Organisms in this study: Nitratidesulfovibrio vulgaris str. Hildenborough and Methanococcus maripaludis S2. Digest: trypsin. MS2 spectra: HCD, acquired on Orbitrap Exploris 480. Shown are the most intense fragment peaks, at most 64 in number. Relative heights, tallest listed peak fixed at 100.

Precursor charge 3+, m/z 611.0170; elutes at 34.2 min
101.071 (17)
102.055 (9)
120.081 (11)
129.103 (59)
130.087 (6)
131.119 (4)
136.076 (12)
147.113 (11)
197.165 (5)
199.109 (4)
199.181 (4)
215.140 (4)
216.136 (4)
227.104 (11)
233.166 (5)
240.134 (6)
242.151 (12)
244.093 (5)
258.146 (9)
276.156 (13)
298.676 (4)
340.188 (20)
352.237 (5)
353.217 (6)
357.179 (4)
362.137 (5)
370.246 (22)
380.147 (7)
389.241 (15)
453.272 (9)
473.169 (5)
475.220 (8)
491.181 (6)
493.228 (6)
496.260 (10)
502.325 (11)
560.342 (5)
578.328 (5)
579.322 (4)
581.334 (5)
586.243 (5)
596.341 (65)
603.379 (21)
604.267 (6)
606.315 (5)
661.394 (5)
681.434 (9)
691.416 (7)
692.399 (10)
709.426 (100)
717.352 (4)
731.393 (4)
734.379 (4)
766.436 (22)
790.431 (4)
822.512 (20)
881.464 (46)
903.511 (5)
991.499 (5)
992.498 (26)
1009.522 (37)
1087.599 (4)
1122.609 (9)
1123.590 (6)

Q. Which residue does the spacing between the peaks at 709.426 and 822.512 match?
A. Spacing 113.086 -> leucine or isoleucine (L/I), residue mass 113.084.

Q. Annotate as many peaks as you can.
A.
| m/z | ion |
|---|---|
| 101.071 | Imm-Q |
| 102.055 | Imm-E |
| 120.081 | b2-H2O++ |
| 129.103 | y1-H2O |
| 130.087 | y1-NH3 |
| 136.076 | Imm-Y |
| 147.113 | y1 |
| 199.109 | int(PE-CO) |
| 215.140 | int(TL) |
| 227.104 | int(PE) |
| 240.134 | b2-NH3 |
| 242.151 | int(QL) |
| 244.093 | int(QD) |
| 258.146 | y2-H2O |
| 276.156 | y2 |
| 298.676 | b5++ |
| 340.188 | int(LPE) |
| 352.237 | b3-H2O |
| 353.217 | b3-NH3 |
| 357.179 | int(LQD) |
| 362.137 | int(DYT-H2O) |
| 370.246 | b3 |
| 380.147 | int(DYT) |
| 389.241 | y3 |
| 453.272 | int(LPEI) |
| 493.228 | int(DYTL) |
| 496.260 | y8-H2O++ |
| 502.325 | y4 |
| 578.328 | b5-H2O |
| 581.334 | int(PEILQ) |
| 596.341 | b5 |
| 603.379 | y5 |
| 606.315 | b10-NH3++ |
| 681.434 | a6 |
| 691.416 | b6-H2O |
| 692.399 | b6-NH3 |
| 709.426 | b6 |
| 731.393 | y12++ |
| 766.436 | y6 |
| 822.512 | b7 |
| 881.464 | y7 |
| 992.498 | y8-NH3 |
| 1009.522 | y8 |
| 1122.609 | y9 |

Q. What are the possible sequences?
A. KQLPEILQDYTLIEK
Confidence in the match: 99%
Close rivals: n/a